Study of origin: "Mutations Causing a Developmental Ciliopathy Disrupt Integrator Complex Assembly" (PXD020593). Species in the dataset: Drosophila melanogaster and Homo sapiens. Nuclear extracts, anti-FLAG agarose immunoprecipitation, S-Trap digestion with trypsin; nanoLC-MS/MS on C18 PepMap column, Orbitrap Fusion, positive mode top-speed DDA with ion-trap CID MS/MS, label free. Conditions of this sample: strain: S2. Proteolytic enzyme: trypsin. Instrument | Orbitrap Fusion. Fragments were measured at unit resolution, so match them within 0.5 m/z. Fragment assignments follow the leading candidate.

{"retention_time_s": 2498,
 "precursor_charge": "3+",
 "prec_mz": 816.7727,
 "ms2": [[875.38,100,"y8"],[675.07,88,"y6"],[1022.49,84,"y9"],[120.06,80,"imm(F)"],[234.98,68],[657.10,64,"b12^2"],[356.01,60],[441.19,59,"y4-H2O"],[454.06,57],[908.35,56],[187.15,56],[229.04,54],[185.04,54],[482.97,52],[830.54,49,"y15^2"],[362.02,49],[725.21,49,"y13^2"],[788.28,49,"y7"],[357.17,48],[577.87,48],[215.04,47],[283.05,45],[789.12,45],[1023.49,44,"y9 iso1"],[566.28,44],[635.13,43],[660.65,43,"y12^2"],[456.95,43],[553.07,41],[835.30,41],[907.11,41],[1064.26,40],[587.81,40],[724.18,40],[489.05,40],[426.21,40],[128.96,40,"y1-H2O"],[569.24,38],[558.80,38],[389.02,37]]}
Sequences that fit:
1. IIQSFAEPIENALFSITDQIAK: fairly high, 90%
Precursor mass error: +0.6 ppm
Matched intensity: 36%
Neutral mass: 2447.296 Da
Order not fixed by the main ion series: I1-E7, P8-I9, N11-A12, T17-K22